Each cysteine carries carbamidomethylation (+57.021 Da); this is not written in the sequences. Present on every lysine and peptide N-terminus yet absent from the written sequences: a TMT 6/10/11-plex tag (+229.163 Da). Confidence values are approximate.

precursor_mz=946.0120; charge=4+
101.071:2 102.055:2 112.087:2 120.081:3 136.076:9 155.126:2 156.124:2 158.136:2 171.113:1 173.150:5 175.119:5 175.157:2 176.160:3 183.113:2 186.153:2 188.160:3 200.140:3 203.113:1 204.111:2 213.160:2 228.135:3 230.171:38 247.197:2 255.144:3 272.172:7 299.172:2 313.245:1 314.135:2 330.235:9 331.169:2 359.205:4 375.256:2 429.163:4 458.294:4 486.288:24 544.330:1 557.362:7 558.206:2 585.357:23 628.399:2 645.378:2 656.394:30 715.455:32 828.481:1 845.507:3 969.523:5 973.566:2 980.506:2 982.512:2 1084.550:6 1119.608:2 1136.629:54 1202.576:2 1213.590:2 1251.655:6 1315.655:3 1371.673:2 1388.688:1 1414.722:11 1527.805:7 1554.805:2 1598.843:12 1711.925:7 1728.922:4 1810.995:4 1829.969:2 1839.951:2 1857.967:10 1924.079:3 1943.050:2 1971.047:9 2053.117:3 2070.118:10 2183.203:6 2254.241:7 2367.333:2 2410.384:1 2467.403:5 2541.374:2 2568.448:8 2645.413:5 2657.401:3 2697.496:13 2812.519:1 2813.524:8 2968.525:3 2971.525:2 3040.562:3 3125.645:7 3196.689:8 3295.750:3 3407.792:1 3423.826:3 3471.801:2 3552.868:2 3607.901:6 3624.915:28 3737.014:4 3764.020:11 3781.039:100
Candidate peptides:
- QQVAPTDDETGKELVLALYDYQEKSPR	99%
Modified residues: only the fixed ones | Monoisotopic mass: 3780.0190 Da | Mass error: -0.0 ppm | Backbone bonds with an ion: 23 of 26 | Protein: Spectrin alpha chain, non-erythrocytic 1 (SPTAN1, Q13813) | Residues: 958-984 | Species: Homo sapiens | Residues the ladder does not order: P5-D7, E23-K24
Peak assignments:
3781.039 → parent+
1136.629 → y(7)+
230.171 → tag ion
656.394 → b(4)+
486.288 → b(2)+
585.357 → b(3)+
2697.496 → y(19)+
1598.843 → y(11)+
1414.722 → y(9)+
2070.118 → b(15)+
1857.967 → b(13)+
1971.047 → b(14)+
136.076 → imm(Y)
330.235 → a(1)+
3196.689 → y(24)+
2568.448 → y(18)+
2254.241 → b(17)+
1527.805 → y(10)+
1711.925 → y(12)+
557.362 → a(3)+
272.172 → y(2)+
3125.645 → y(23)+
1251.655 → y(8)+
2183.203 → b(16)+
1084.550 → b(8)+
175.119 → y(1)+
969.523 → b(7)+
2645.413 → b(20)+
2467.403 → y(17)+
1728.922 → b(12)+
429.163 → PTDD internal
359.205 → y(3)+
1810.995 → y(13)+
458.294 → a(2)+
200.140 → QV-CO internal
3295.750 → y(25)+
255.144 → y(2)-NH3+
845.507 → y(5)+
1924.079 → y(14)+
2053.117 → y(15)+
228.135 → QV internal
3423.826 → y(26)+
314.135 → PTD internal
1213.590 → b(9)+
1119.608 → y(7)-NH3+
1554.805 → y(23)-NH3++
1839.951 → b(13)-H2O+
1371.673 → b(11)+
973.566 → y(6)+
299.172 → QVA internal
213.160 → LV internal
101.071 → imm(Q)
102.055 → imm(E)
112.087 → imm(R-NH3)
558.206 → PTDDE internal
1943.050 → a(14)+
628.399 → a(4)+
645.378 → ETGK internal
2367.333 → b(18)+
1829.969 → a(13)+
2410.384 → y(16)+
171.113 → VA internal
2812.519 → y(20)+
828.481 → y(5)-NH3+
544.330 → GKE internal

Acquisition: Source organism: Homo sapiens. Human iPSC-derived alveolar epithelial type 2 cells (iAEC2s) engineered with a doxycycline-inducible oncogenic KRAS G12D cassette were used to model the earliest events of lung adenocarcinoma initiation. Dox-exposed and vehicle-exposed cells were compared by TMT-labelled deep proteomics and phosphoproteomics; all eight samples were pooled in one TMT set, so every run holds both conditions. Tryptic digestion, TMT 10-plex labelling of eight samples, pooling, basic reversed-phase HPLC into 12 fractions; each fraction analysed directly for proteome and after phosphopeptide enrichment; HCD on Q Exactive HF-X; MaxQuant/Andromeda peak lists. Experimental condition: strain: iPSC line with NKX2-1 GFP and SFTPC tdTomato reporters; material: iPSC-derived alveolar epithelial type 2 cells; genotype: doxycycline-inducible KRAS G12D in AAVS1; extract: whole proteome; tmt mix: doxycycline vs vehicle. Digestion of the proteins employed trypsin. Instrument used: Q Exactive HF-X. These are deconvoluted peaks, so an ion of higher charge, the precursor included, can appear at its 1+ m/z.